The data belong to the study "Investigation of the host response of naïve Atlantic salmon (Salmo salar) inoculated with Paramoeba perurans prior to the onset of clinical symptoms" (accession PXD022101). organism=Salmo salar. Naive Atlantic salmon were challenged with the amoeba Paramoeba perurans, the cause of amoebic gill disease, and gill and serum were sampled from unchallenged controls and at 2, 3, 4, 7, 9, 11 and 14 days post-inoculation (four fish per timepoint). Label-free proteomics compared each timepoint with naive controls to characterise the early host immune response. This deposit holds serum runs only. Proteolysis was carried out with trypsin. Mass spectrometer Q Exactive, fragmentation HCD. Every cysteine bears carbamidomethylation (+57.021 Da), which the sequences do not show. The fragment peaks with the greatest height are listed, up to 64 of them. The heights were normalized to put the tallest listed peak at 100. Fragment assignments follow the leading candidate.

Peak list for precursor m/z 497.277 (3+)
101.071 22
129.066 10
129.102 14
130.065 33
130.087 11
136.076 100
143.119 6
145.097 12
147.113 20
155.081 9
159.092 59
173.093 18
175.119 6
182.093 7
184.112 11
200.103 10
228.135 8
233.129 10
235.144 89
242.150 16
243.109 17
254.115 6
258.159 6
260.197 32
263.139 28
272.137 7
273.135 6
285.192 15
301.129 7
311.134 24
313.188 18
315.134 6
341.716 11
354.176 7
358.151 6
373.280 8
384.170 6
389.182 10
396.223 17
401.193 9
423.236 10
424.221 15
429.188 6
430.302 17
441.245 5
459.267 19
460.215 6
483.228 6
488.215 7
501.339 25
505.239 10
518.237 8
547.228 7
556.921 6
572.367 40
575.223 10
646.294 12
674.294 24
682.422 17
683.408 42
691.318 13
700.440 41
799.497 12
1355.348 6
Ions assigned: imm(Q) (101.071), internal AG (129.066), y1-H2O (129.102), y1-NH3 (130.087), imm(Y) (136.076), y1 (147.113), imm(W) (159.092), internal QA (200.103), internal VQ (228.135), a2 (235.144), internal AGL (242.150), internal AGN (243.109), y2 (260.197), b2 (263.139), internal NW-CO (273.135), internal NW (301.129), internal AAGL (313.188), internal GNW (358.151), y3 (373.280), internal AGNW (429.188), y4 (430.302), b5-NH3 (488.215), y5 (501.339), b5 (505.239), b6-NH3 (674.294), y7-NH3 (683.408), b6 (691.318), y7 (700.440), y8 (799.497)
Top hit: YVAGNWVQAAGLLK, probability 0.99
PTMs: none; Molecular formula: C70H108N18O18; Calculated mass: 1488.8089 Da; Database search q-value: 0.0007; Observed mass: 1488.809 Da